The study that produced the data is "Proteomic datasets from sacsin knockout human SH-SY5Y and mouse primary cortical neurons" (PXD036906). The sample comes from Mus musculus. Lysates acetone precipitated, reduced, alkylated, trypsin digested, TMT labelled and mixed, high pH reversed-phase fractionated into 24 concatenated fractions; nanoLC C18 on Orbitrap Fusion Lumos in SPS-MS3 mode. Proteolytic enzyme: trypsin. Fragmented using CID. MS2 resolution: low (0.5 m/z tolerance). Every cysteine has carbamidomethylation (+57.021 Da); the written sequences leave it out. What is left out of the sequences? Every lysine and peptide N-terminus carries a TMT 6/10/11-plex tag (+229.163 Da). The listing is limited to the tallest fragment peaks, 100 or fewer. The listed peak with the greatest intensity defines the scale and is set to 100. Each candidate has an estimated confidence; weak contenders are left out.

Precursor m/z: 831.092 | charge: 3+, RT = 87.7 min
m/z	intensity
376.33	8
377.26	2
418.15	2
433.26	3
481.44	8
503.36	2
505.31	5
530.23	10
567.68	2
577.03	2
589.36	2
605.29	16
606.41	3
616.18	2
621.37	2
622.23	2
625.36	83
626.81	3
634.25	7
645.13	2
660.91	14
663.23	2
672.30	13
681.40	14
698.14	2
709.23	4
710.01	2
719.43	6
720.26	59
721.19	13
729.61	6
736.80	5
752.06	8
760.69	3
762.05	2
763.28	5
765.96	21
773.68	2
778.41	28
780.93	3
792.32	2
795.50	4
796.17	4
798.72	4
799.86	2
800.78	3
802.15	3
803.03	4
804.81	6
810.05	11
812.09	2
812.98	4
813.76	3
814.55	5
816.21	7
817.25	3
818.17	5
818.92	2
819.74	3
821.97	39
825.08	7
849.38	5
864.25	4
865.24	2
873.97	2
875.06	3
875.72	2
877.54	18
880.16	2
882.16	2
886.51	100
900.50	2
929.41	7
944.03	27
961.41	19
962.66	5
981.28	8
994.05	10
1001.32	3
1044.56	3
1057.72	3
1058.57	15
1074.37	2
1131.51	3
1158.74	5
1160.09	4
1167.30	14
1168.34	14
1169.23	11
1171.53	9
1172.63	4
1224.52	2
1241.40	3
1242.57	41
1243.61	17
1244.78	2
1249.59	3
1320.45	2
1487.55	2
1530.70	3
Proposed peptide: FLDDEREDAPLPTEEEK, secure
Elemental formula: C103[13C]8H173N23[15N]2O39
Theoretical neutral mass: 2490.2532 Da
Intensity explained: 64%
Bond coverage: 12 of 16
Neutral mass: 2490.254 Da
Residues whose order the peaks leave open: F1-D3, R6-E7, P12-T13
Labelled peaks:
| m/z | ion |
|---|---|
| 376.33 | y(1) |
| 505.31 | y(2) |
| 634.25 | y(3) |
| 763.28 | y(4) |
| 961.41 | y(6) |
| 1171.53 | y(8) |
| 1242.57 | y(9) |
| 821.97 | y(12)^2 |
| 886.51 | y(13)^2 |
| 944.03 | y(14)^2 |
| 605.29 | b(3) |
| 720.26 | b(4) |
| 849.38 | b(5) |
| 567.68 | b(7)^2 |
| 1249.59 | b(8) |
| 625.36 | b(8)^2 |
| 1320.45 | b(9) |
| 660.91 | b(9)^2 |
| 709.23 | b(10)^2 |
| 1530.70 | b(11) |
| 765.96 | b(11)^2 |
| 929.41 | b(14)^2 |
| 994.05 | b(15)^2 |
| 1058.57 | b(16)^2 |
| 877.54 | y(13)-H2O^2 |
| 606.41 | b(3) M+1 |
| 721.19 | b(4) M+1 |
| 1172.63 | y(8) M+1 |
| 1243.61 | y(9) M+1 |